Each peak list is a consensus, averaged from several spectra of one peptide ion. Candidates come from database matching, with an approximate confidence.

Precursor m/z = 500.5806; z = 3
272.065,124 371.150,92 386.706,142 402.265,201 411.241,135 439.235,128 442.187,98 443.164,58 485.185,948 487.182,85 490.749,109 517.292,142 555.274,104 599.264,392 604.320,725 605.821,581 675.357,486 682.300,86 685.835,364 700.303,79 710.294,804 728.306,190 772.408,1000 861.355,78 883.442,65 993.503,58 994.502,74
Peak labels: y4 (402.265) | y5 +D (517.292) | y6 +S (604.320) | y7 +A (675.357) | y8 +P (772.408) | y8²⁺ (386.706) | y12²⁺ (605.821) | y13²⁺ +C(+57.02) (685.835) | b6 (728.306) | y9-NH3 (883.442) | y10-NH3²⁺ (490.749) | b2-H2O (272.065) | b4-H2O (485.185) | b6-H2O (710.294) | a6 (700.303) | PASD internal (371.150) | GRPQ internal (439.235) | PASDA internal (442.187) | PASDAL internal (555.274)
First choice: EC(+57.02)GRPQPASDALAK
Assignment confidence: firm
Explained intensity: 87% | Backbone bonds with an ion: 7 of 13 | Order taken from the database: G3-Q6, A11-K14

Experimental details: Sample organism: Zea mays. Fragmentation was done with CID.